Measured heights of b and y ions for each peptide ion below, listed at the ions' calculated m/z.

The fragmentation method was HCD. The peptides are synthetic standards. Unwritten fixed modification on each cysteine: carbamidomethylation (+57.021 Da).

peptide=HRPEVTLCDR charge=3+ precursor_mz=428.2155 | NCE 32
<peaks>
mz[147.587] = 78 b2++
mz[175.119] = 450 y1+
mz[225.592] = 21 y3++
mz[260.635] = 810 b4++
mz[282.134] = 43 y4++
mz[290.146] = 118 y2+
mz[294.167] = 269 b2+
mz[310.169] = 256 b5++
mz[332.658] = 19 y5++
mz[360.693] = 238 b6++
mz[391.220] = 8 b3+
mz[417.235] = 35 b7++
mz[450.177] = 999 y3+
mz[495.240] = 32 y8++
mz[497.250] = 9 b8++
mz[520.263] = 638 b4+
mz[554.764] = 18 b9++
mz[563.261] = 725 y4+
mz[573.290] = 240 y9++
mz[619.331] = 280 b5+
mz[664.308] = 644 y5+
mz[720.379] = 138 b6+
mz[763.377] = 102 y6+
mz[833.463] = 34 b7+
mz[892.419] = 37 y7+
mz[989.472] = 38 y8+
</peaks>

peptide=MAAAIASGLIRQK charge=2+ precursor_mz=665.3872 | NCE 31
<peaks>
mz[147.113] = 134 y1+
mz[203.085] = 298 b2+
mz[274.122] = 689 b3+
mz[275.171] = 26 y2+
mz[345.159] = 688 b4+
mz[401.251] = 18 y7++
mz[431.272] = 124 y3+
mz[436.769] = 54 y8++
mz[458.243] = 155 b5+
mz[493.311] = 89 y9++
mz[528.305] = 6 b11++
mz[528.830] = 121 y10++
mz[529.280] = 21 b6+
mz[544.357] = 92 y4+
mz[564.348] = 206 y11++
mz[599.867] = 103 y12++
mz[616.312] = 15 b7+
mz[714.462] = 273 y6+
mz[786.418] = 19 b9+
mz[801.494] = 513 y7+
mz[872.531] = 999 y8+
mz[985.615] = 334 y9+
mz[1055.603] = 24 b11+
mz[1056.652] = 144 y10+
mz[1127.690] = 95 y11+
mz[1183.662] = 13 b12+
mz[1198.727] = 21 y12+
</peaks>

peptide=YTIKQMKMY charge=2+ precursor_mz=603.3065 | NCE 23
<peaks>
mz[182.081] = 112 y1+
mz[265.118] = 190 b2+
mz[313.122] = 422 y2+
mz[447.249] = 117 b7++
mz[471.251] = 209 y7++
mz[506.297] = 61 b4+
mz[512.770] = 999 b8++
mz[521.775] = 318 y8++
mz[572.257] = 67 y4+
mz[634.356] = 134 b5+
mz[700.316] = 107 y5+
mz[765.396] = 262 b6+
mz[828.411] = 188 y6+
mz[893.491] = 380 b7+
mz[941.495] = 196 y7+
mz[1024.532] = 61 b8+
</peaks>

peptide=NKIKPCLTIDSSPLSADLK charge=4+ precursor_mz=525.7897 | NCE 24
<peaks>
mz[147.113] = 92 y1+
mz[243.145] = 41 b2+
mz[260.197] = 275 y2+
mz[356.229] = 57 b3+
mz[372.219] = 999 y7++
mz[415.735] = 47 y8++
mz[427.749] = 26 b7++
mz[446.261] = 74 y4+
mz[478.273] = 24 b8++
mz[484.324] = 28 b4+
mz[533.293] = 517 y5+
mz[534.815] = 113 b9++
mz[582.310] = 20 y16+++
mz[592.329] = 215 b10++
mz[635.845] = 237 b11++
mz[646.377] = 210 y6+
mz[679.361] = 371 b12++
mz[680.372] = 104 y13++
mz[743.430] = 559 y7+
mz[760.387] = 22 y14++
mz[854.492] = 21 b7+
</peaks>

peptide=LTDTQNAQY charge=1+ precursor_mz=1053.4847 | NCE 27
<peaks>
mz[215.139] = 107 b2+
mz[310.140] = 198 y2+
mz[330.166] = 112 b3+
mz[381.177] = 52 y3+
mz[431.214] = 263 b4+
mz[495.220] = 96 y4+
mz[559.272] = 419 b5+
mz[623.278] = 103 y5+
mz[673.315] = 413 b6+
mz[744.352] = 999 b7+
mz[872.411] = 323 b8+
</peaks>